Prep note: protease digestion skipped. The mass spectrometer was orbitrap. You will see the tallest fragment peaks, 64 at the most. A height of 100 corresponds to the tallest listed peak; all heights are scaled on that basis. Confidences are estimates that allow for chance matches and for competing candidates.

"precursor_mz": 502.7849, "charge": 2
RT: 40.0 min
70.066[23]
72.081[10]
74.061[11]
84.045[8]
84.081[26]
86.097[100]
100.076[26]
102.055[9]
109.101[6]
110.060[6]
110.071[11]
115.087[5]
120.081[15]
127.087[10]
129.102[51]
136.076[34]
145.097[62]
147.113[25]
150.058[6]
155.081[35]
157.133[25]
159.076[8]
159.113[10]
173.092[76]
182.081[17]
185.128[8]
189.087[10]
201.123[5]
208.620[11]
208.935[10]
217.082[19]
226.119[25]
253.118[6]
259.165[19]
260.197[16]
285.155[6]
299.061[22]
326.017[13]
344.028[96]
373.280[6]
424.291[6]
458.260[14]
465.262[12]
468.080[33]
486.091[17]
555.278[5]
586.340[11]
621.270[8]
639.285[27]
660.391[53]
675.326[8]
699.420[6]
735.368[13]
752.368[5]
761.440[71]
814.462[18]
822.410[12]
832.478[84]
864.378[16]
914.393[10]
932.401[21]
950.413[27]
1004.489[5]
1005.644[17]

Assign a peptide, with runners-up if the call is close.
ATATGTEILK
Confidence: 99%

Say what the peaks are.
| m/z | ion |
|---|---|
| 74.061 | imm T |
| 84.045 | imm E-H2O |
| 84.081 | imm K-NH3 |
| 86.097 | imm L/I |
| 102.055 | imm E |
| 129.102 | y1-H2O |
| 145.097 | a2 |
| 147.113 | y1 |
| 155.081 | b2-H2O |
| 159.076 | int TG |
| 173.092 | b2 |
| 226.119 | b3-H2O |
| 260.197 | y2 |
| 373.280 | y3 |
| 458.260 | y9-H2O++ |
| 586.340 | y5-NH3 |
| 660.391 | y6 |
| 761.440 | y7 |
| 814.462 | y8-H2O |
| 832.478 | y8 |